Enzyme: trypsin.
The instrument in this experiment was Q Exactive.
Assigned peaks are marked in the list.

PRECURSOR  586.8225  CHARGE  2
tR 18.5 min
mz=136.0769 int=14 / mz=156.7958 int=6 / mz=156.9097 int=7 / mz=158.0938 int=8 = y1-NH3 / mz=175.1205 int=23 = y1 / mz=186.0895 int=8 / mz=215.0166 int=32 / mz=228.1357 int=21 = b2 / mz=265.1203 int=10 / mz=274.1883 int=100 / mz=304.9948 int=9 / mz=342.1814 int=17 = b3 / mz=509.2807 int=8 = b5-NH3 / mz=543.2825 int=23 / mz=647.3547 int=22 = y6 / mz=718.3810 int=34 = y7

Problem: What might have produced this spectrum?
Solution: LNNLAAQTATR (near certain, 99%)

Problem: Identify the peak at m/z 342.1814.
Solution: m/z 342.1814 is assigned as b3, that is, the first 3 residues (LNN), charge 1+.

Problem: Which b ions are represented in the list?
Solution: b2 and b3.